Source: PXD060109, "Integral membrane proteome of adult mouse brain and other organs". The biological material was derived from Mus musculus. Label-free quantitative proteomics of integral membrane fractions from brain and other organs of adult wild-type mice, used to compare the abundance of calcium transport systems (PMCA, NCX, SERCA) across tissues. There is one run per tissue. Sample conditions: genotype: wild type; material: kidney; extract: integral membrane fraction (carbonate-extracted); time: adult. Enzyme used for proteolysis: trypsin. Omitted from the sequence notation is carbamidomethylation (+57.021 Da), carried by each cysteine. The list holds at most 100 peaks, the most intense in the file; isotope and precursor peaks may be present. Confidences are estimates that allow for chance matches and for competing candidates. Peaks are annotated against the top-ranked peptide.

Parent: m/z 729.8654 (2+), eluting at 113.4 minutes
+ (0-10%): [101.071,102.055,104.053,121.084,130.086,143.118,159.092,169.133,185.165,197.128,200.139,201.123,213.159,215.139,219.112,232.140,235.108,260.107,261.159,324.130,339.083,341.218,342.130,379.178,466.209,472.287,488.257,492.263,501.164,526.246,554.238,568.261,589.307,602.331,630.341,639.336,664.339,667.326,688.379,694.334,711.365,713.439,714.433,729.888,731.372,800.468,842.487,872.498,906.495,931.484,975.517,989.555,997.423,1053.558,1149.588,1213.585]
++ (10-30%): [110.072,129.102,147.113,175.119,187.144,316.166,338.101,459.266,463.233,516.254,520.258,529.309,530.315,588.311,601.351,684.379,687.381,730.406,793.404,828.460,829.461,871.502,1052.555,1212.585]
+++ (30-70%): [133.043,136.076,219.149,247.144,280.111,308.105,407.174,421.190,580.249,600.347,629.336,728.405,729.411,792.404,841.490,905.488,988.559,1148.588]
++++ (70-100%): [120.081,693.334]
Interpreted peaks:
- y1+, 175.12
- y2+, 232.14
- y3+, 379.18
- y4+, 466.21
- y5+, 580.25
- y6+, 693.33
- y7+, 792.40
- y8+, 905.49
- y9+, 1052.56
- y10+, 1212.59
- b2+, 247.14
- b3+, 407.17
- b4+, 554.24
- b5+, 667.33
- y5-CH4SO+, 516.25
- y6-CH4SO+, 629.34
- y7-CH4SO+, 728.41
- y8-CH4SO+, 841.49
- y9-CH4SO+, 988.56
- y10-CH4SO+, 1148.59
- b8-H2O+, 975.52
- a2+, 219.15
- a4+, 526.25
- a5+, 639.34
- int. CFL, 421.19
- int. VCFL, 520.26
- M immonium, 104.05
- F immonium, 120.08
- C(cam) immonium, 133.04
- F immonium iso1, 121.08
- y6-CH4SO+ iso1, 630.34
- y6+ iso1, 694.33
- y7-CH4SO+ iso1, 729.41
- y7+ iso1, 793.40
- y8-CH4SO+ iso1, 842.49
- y8+ iso1, 906.50
- y9-CH4SO+ iso1, 989.56
- y9+ iso1, 1053.56
- y10-CH4SO+ iso1, 1149.59
- y10+ iso1, 1213.59
Putative peptide: FVCFLVINSM(ox)GR [very strong, 99%]
Modifications: oxidation on M10
Formula: C65H103N17O17S2
Monoisotopic mass: 1457.7159 Da
Error: +0.2 ppm
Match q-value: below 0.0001
Precursor neutral mass: 1457.716 Da
Order not shown by the fragments: F1-V2